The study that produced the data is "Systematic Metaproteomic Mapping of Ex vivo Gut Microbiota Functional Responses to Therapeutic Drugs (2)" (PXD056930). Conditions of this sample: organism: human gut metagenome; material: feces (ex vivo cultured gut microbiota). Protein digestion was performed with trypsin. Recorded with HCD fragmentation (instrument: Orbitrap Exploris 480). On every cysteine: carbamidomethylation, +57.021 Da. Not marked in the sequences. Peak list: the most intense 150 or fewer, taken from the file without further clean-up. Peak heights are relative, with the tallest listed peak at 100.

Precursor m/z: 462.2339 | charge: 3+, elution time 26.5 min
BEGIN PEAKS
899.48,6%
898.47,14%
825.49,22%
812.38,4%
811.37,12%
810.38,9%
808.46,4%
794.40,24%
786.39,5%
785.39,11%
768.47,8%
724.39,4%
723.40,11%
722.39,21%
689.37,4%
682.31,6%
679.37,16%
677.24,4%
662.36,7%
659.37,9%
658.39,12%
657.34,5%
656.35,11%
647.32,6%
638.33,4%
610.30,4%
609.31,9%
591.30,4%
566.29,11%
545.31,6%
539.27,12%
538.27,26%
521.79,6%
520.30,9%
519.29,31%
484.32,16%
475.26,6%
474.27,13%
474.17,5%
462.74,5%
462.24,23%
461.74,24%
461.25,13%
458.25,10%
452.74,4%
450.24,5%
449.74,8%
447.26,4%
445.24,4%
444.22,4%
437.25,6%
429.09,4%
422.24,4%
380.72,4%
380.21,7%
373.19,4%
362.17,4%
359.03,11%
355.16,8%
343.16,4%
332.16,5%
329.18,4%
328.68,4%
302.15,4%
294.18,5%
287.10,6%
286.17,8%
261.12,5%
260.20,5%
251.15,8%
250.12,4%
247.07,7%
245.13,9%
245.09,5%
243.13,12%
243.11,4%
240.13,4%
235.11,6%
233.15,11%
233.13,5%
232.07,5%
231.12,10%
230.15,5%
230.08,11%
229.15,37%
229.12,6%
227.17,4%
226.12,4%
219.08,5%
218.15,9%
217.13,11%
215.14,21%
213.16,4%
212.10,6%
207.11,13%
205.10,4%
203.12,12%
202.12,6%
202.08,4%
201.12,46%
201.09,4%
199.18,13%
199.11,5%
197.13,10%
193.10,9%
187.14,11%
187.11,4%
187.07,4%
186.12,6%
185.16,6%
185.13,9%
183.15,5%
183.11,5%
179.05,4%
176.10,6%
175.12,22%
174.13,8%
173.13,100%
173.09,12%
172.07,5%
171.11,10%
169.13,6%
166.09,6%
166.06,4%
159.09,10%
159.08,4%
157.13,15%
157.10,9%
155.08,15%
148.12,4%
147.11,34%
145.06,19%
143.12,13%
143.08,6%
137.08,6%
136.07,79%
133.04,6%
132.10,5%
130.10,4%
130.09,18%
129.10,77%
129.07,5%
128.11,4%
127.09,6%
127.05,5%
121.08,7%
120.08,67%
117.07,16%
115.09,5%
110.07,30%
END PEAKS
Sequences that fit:
1. SGNDILEHPGFAK (0.99)
Theoretical neutral mass: 1383.6783 Da; Precursor error: +1.1 ppm; Share of listed intensity explained: 29%; Backbone bonds with an ion: 9 of 12; Precursor neutral mass: 1383.680 Da; Order taken from the database: S1-G2, N3-I5
Identified fragments: 110.07 (Imm-H), 117.07 (a2+), 120.08 (Imm-F), 121.08 (Imm-F 13C), 127.05 (b2-H2O+), 129.10 (y1-H2O+), 130.09 (y1-NH3+), 130.10 (y1-H2O+ 13C), 145.06 (b2+), 147.11 (y1+), 148.12 (y1+ 13C), 183.11 (y3++), 201.12 (y2-NH3+), 202.12 (y2-NH3+ 13C), 218.15 (y2+), 287.10 (int(GND)), 302.15 (int(PGF)), 328.68 (y6++), 343.16 (int(NDI)), 373.19 (int(PGFA)), 422.24 (y4+), 449.74 (y8++), 450.24 (y8++ 13C), 519.29 (y5+), 520.30 (y5+ 13C), 656.35 (y6+), 657.34 (y6+ 13C), 785.39 (y7+), 786.39 (y7+ 13C), 898.47 (y8+), 899.48 (y8+ 13C)